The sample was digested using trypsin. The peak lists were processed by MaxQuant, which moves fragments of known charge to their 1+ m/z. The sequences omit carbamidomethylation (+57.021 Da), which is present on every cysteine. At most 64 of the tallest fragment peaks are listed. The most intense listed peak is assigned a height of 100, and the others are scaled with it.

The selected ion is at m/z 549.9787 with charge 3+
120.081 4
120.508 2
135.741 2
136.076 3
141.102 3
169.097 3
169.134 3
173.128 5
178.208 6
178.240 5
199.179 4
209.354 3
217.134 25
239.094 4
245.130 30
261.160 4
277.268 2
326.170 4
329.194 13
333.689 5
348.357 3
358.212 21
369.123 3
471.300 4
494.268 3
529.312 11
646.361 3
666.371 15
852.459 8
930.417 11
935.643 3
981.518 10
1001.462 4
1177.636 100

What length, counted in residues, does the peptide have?
Length: 15 residues.

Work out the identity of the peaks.
immonium F = 120.08, a2 = 217.13, b2 = 245.13, int. FL = 261.16, int. PVE = 326.17, y3 = 329.19, y6++ = 333.69, b3 = 358.21, b4 = 471.30, y5 = 529.31, y6 = 666.37, y9 = 981.52, y11 = 1177.64

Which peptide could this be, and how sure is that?
#1 PFLLPVESVHSIPGR (0.99)

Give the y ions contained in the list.
y3, y5, y6, y9 and y11.

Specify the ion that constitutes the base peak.
m/z 1177.636 = y11; the last 11 residues (PVESVHSIPGR), charge 1+.

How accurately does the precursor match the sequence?
With a calculated m/z of 549.9788, the error comes to -0.1 ppm.